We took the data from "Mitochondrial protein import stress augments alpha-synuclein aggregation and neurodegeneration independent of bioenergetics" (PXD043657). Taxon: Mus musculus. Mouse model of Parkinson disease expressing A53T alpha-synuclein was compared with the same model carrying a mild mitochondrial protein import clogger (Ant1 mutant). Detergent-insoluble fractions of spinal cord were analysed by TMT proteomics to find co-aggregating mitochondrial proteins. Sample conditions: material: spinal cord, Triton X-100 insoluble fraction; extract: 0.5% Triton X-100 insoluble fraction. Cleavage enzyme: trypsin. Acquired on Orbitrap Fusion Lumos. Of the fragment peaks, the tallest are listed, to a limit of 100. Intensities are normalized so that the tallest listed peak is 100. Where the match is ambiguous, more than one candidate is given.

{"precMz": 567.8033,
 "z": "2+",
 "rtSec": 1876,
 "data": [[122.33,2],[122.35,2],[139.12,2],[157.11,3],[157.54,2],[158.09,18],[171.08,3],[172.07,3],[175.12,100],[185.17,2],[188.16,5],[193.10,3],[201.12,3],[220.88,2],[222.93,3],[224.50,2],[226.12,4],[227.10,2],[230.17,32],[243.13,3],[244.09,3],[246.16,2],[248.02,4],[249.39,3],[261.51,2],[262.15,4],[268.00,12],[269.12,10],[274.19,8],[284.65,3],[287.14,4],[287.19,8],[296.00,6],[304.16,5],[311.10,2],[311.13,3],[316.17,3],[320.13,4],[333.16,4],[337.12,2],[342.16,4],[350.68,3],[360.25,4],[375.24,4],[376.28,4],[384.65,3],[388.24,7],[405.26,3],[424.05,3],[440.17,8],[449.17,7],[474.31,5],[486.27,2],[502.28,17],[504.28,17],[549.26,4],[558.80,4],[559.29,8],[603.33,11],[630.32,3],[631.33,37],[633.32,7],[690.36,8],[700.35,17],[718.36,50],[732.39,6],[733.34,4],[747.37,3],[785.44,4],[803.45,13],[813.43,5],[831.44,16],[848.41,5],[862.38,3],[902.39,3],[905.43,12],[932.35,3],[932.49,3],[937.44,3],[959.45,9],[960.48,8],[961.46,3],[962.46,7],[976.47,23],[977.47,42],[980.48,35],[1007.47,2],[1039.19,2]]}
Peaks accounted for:
175.12,y1 +R
304.16,y2 +E
504.28,y4 +SL
633.32,y5 +E
747.37,y6 +N
848.41,y7 +T
287.19,b1 +[TMT6plex]-G
388.24,b2 +T
502.28,b3 +N
631.33,b4 +E
718.36,b5 +S
831.44,b6 +L
960.48,b7 +E
157.11,y1-H2O
158.09,y1-NH3
287.14,y2-NH3
486.27,y4-H2O
700.35,b5-H2O
813.43,b6-H2O
360.25,a2
603.33,a4
690.36,a5
803.45,a6
932.49,a7
558.80,p-H2O^2
559.29,p-NH3^2
201.12,int(SL)
243.13,int(LE)
244.09,int(NE)
230.17,whole tag
Candidates, best first:
1. [TMT6plex]-GTNESLER - almost certain
Mods: a TMT 6/10/11-plex tag on the N-terminus
Formula: C43[13C]4H80N13[15N]O18
Calculated mass: 1133.5880 Da
Precursor mass error: +3.6 ppm
Bond coverage: 7 of 7
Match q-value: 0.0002